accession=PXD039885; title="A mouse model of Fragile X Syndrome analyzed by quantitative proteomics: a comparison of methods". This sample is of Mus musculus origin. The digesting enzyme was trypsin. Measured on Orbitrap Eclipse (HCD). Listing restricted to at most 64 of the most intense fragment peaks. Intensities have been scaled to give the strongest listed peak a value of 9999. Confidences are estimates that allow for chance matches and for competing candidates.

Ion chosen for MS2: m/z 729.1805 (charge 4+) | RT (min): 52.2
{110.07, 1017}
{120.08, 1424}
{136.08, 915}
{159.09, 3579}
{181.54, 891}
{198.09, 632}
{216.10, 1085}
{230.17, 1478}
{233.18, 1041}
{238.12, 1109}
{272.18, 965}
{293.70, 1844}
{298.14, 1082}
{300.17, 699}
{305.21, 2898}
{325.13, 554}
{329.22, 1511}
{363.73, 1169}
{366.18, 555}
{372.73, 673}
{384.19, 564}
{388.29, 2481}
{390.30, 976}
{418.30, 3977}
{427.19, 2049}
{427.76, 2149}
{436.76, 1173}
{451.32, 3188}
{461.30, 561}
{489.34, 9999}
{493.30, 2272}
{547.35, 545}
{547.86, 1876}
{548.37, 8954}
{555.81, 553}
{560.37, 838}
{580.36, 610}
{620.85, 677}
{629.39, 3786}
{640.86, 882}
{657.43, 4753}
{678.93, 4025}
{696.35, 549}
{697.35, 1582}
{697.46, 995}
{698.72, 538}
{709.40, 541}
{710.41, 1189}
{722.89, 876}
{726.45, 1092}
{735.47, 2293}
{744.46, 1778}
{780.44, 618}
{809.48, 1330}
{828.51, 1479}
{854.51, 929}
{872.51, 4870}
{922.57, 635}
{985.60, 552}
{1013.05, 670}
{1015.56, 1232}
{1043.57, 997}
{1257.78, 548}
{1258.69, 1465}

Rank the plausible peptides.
{"(tmtpro)-IAPASQIDSAWIVYNK(tmtpro)PK(tmtpro)": "99%"}

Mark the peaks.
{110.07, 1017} [?]
{120.08, 1424} [?]
{136.08, 915} [immonium Y]
{159.09, 3579} [immonium W]
{181.54, 891} [?]
{198.09, 632} [int(SQ-H2O)]
{216.10, 1085} [int(SQ)]
{230.17, 1478} [?]
{233.18, 1041} [?]
{238.12, 1109} [?]
{272.18, 965} [int(WI-CO)]
{293.70, 1844} [?]
{298.14, 1082} [?]
{300.17, 699} [int(WI)]
{305.21, 2898} [tag ion]
{325.13, 554} [?]
{329.22, 1511} [?]
{363.73, 1169} [?]
{366.18, 555} [?]
{372.73, 673} [?]
{384.19, 564} [int(PASQ)]
{388.29, 2481} [?]
{390.30, 976} [a1]
{418.30, 3977} [b1]
{427.19, 2049} [?]
{427.76, 2149} [?]
{436.76, 1173} [?]
{451.32, 3188} [y1]
{461.30, 561} [?]
{489.34, 9999} [b2]
{493.30, 2272} [?]
{547.35, 545} [int(NK(tmtpro))]
{547.86, 1876} [y4 2+]
{548.37, 8954} [y2]
{555.81, 553} [?]
{560.37, 838} [?]
{580.36, 610} [?]
{620.85, 677} [?]
{629.39, 3786} [y5 2+]
{640.86, 882} [?]
{657.43, 4753} [b4]
{678.93, 4025} [y6 2+]
{696.35, 549} [?]
{697.35, 1582} [?]
{697.46, 995} [?]
{698.72, 538} [?]
{709.40, 541} [?]
{710.41, 1189} [int(YNK(tmtpro))]
{722.89, 876} [?]
{726.45, 1092} [b5-H2O]
{735.47, 2293} [y7 2+]
{744.46, 1778} [b5]
{780.44, 618} [?]
{809.48, 1330} [int(VYNK(tmtpro))]
{828.51, 1479} [y8 2+]
{854.51, 929} [b6-H2O]
{872.51, 4870} [b6]
{922.57, 635} [?]
{985.60, 552} [b7]
{1013.05, 670} [?]
{1015.56, 1232} [?]
{1043.57, 997} [?]
{1257.78, 548} [y5]
{1258.69, 1465} [b10]

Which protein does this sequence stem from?
Anaphase-promoting complex subunit 1 (Anapc1, P53995), residues 1147 to 1164.

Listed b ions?
b1, b2, b4, b5, b6, b7 and b10.